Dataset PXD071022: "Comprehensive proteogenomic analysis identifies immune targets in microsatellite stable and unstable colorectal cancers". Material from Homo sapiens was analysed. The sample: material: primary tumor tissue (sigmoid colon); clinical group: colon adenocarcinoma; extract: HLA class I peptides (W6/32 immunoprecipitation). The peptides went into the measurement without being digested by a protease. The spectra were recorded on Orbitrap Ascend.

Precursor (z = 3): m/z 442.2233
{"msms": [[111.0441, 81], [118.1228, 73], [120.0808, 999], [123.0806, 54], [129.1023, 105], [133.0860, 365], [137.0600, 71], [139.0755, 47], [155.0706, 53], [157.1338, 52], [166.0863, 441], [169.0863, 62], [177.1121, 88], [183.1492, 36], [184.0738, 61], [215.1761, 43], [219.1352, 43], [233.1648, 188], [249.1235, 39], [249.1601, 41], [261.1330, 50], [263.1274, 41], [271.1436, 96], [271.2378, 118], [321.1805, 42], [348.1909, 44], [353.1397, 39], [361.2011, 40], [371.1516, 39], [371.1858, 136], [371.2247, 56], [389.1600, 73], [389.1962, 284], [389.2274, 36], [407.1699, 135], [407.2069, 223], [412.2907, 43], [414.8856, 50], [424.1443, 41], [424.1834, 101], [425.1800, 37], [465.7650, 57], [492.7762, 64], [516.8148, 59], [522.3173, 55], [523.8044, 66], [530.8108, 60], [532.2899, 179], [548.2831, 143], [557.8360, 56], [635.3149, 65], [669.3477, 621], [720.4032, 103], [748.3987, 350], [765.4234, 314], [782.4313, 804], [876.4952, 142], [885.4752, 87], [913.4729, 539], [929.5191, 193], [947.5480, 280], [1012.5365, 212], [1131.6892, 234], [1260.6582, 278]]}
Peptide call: RFIDHLMVM[+15.9949]F
Confidence: secure, 99%
Other candidates: n/a
Mods: oxidation on M9; Molecular formula: C61H93N15O14S2; Theoretical neutral mass: 1323.6468 Da; Error: +1.0 ppm; Explained intensity: 41%; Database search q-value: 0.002; Protein match: Tetratricopeptide repeat protein 4 (TTC4, O95801); Observed mass: 1323.648 Da
Interpreted peaks: 120.0808 is Imm-F; 166.0863 is y1; 249.1235 is y2-CH4SO; 348.1909 is y3-CH4SO; 532.2899 is b4; 669.3477 is b5; 782.4313 is b6; 885.4752 is a7; 913.4729 is b7; 1012.5365 is b8